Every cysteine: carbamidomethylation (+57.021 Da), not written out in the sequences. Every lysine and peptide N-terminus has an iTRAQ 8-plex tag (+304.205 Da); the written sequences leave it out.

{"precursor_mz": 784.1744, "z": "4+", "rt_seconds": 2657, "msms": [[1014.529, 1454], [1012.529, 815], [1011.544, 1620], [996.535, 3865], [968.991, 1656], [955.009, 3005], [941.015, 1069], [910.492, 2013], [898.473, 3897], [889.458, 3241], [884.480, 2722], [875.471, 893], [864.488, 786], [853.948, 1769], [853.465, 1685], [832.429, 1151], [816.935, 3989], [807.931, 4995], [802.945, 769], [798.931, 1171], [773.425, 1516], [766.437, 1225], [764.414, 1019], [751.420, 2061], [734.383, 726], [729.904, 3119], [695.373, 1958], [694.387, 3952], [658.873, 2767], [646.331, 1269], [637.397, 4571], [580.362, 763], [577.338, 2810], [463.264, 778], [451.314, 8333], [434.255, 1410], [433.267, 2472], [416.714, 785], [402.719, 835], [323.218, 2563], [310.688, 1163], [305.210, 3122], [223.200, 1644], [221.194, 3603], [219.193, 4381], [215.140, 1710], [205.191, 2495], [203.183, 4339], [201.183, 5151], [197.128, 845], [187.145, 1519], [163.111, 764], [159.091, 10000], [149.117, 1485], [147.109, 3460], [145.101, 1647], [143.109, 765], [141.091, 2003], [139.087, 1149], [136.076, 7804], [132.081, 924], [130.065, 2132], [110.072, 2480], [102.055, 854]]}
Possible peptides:
  QSNSKYAASSYLTLTGSEWK, 99%
PTMs: only the fixed ones | Chemical formula: C119[13C]21H221N34[15N]3O43 | Monoisotopic mass: 3132.6860 Da | Error: -5.6 ppm | Backbone bonds with an ion: 15 of 19 | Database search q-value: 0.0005 | Precursor neutral mass: 3132.668 Da | Residues the ladder does not order: S2-K5, T13-L14
Interpreted peaks: 159.091 is Imm-W | 451.314 is y1 | 136.076 is Imm-Y | 807.931 is b10-H2O++ | 637.397 is y2 | 816.935 is b10++ | 694.387 is b7++ | 898.473 is b11++ | 996.535 is b13-H2O++ | 889.458 is b11-H2O++ | 305.210 is whole tag | 729.904 is b8++ | 955.009 is b12++ | 577.338 is b5++ | 658.873 is b6++ | 433.267 is b1 | 751.420 is y10++ | 910.492 is y5 | 215.140 is internal LT | 853.465 is y4 | 1011.544 is y6 | 187.145 is internal LT-CO | 773.425 is b9++ | 766.437 is y3 | 310.688 is y2-NH3++ | 764.414 is b9-H2O++ | 102.055 is Imm-E | 197.128 is internal LT-H2O

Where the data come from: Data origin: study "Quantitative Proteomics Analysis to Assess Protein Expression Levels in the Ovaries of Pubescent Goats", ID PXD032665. Origin (species): Capra hircus. Recorded for this sample: strain: Anhui white goat; material: ovary; itraq mix: prepubertal and pubertal ovaries. enzyme=trypsin. Spectra were acquired on Q Exactive HF.